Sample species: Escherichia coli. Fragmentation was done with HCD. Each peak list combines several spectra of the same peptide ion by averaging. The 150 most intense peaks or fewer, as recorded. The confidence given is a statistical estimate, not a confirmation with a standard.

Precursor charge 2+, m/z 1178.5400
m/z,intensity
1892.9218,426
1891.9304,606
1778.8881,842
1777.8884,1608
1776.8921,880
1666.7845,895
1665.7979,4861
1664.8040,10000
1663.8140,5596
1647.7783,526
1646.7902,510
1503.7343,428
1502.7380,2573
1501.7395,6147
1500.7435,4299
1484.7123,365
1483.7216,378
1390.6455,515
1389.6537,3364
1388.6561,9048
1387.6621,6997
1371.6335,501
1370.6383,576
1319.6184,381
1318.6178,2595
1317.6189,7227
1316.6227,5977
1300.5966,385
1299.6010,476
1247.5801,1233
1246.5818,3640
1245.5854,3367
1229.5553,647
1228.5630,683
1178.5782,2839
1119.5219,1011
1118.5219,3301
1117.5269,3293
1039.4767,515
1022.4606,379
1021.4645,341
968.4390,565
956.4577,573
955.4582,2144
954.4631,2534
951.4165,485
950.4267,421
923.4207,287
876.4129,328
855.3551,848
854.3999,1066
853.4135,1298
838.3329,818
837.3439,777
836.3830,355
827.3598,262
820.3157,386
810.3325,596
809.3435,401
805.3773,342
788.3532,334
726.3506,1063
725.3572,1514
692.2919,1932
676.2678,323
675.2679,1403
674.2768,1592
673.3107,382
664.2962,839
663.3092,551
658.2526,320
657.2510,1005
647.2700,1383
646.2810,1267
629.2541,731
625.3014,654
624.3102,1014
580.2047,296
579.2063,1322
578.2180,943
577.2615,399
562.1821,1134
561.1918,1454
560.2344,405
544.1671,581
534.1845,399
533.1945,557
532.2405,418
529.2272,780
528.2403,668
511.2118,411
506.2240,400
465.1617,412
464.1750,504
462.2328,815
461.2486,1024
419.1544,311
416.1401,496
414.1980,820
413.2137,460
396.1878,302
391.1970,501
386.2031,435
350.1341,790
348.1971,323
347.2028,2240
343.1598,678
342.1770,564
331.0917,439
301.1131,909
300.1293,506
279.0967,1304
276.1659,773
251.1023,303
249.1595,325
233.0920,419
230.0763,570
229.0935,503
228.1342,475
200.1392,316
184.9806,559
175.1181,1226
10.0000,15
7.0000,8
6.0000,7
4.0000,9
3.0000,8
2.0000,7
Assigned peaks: 175.1181 (y(1)), 200.1392 (NI-CO internal), 228.1342 (NI internal), 230.0763 (N(deam)N internal), 251.1023 (a(2)), 276.1659 (y(2)), 279.0967 (b(2)), 301.1131 (AN(deam)N internal), 343.1598 (N(deam)NI internal), 347.2028 (y(3)), 348.1971 (YLA internal), 350.1341 (b(3)), 391.1970 (NIY internal), 414.1980 (AN(deam)NI internal), 416.1401 (DAN(deam)N internal), 461.2486 (y(4)), 465.1617 (b(4)), 506.2240 (N(deam)NIY internal), 561.1918 (b(5)-H2O), 562.1821 (b(5)-NH3), 579.2063 (b(5)), 580.2047 (b(5) 13C), 624.3102 (y(5)), 664.2962 (a(6)), 674.2768 (b(6)-H2O), 675.2679 (b(6)-NH3), 676.2678 (b(6)-NH3 13C), 692.2919 (b(6)), 725.3572 (y(6)), 726.3506 (y(6) 13C), 827.3598 (a(7)), 836.3830 (y(7)-NH3), 837.3439 (b(7)-H2O), 838.3329 (b(7)-NH3), 853.4135 (y(7)), 855.3551 (b(7)), 950.4267 (b(8)-H2O), 951.4165 (b(8)-NH3), 954.4631 (y(8)), 955.4582 (y(8) 13C), 956.4577 (y(8) 13C2), 968.4390 (b(8)), 1021.4645 (b(9)-H2O), 1022.4606 (b(9)-NH3), 1039.4767 (b(9)), 1117.5269 (y(9)), 1118.5219 (y(9) 13C), 1119.5219 (y(9) 13C2), 1228.5630 (y(10)-H2O), 1229.5553 (y(10)-H2O 13C), 1246.5818 (y(10)), 1247.5801 (y(10) 13C), 1299.6010 (y(11)-H2O), 1300.5966 (y(11)-H2O 13C), 1317.6189 (y(11)), 1318.6178 (y(11) 13C), 1319.6184 (y(11) 13C2), 1370.6383 (y(12)-H2O), 1371.6335 (y(12)-H2O 13C), 1388.6561 (y(12)), 1389.6537 (y(12) 13C), 1390.6455 (y(12) 13C2), 1483.7216 (y(13)-H2O), 1484.7123 (y(13)-H2O 13C), 1501.7395 (y(13)), 1502.7380 (y(13) 13C), 1503.7343 (y(13) 13C2), 1646.7902 (y(14)-H2O), 1647.7783 (y(14)-H2O 13C), 1664.8040 (y(14)), 1665.7979 (y(14) 13C), 1666.7845 (y(14) 13C2), 1777.8884 (y(15)), 1778.8881 (y(15) 13C), 1891.9304 (y(16)), 1892.9218 (y(16) 13C)
Possible identities:
#1 YDAN(deam)NIYLAAQ(deam)YTQTYNATR (strong)
#2 YDANN(deam)IYLAAQ(deam)YTQTYNATR (very weak)
These differ only in where the modification sits.
Elemental formula: C104H150N26O37 | Calculated monoisotopic mass: 2355.0655 Da | Explained intensity: 68% | Backbone bonds with an ion: 18 of 19 | Protein: Outer membrane porin C (ompC, P06996) | Residues: 248-267 | Order taken from the database: Y1-D2